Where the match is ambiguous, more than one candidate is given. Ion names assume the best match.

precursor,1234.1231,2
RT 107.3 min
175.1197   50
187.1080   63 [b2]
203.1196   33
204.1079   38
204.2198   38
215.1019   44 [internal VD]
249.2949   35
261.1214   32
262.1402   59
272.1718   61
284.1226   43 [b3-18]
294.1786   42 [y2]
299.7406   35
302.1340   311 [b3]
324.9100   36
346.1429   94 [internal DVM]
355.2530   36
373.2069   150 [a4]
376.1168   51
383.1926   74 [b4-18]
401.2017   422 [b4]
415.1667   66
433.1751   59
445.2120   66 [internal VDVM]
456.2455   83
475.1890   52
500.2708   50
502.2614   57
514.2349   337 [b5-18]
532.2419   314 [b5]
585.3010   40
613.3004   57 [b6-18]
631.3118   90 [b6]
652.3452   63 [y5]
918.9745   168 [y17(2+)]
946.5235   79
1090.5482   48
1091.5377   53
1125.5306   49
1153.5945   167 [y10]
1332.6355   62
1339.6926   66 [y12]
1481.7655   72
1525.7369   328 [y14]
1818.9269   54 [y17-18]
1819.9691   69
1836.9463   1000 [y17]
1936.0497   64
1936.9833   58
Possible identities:
* SVDVMVPTLGESVTEATVATWFK (90%)
Precursor error: -1.5 ppm
Explained intensity: 73%
Cleavages seen: 10 of 22
Species: Paracoccus denitrificans
Neutral mass: 2466.232 Da
Residues the ladder does not order: S1-V2, P7-L9, G10-E11, S12-V13, T14-V18, A19-W21, F22-K23

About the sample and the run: The sample was taken from Paracoccus denitrificans SD1. Cell pellets lysed in detergent with heat and sonication, reduced (TCEP), alkylated (iodoacetamide), SP3 cleanup and tryptic digest, C18 desalting; nanoLC C18 reversed-phase, Orbitrap, data-independent acquisition. Experimental condition: material: cells. The proteins were cleaved with trypsin. Fragmentation was carried out by HCD, with Orbitrap Exploris 480 as the instrument.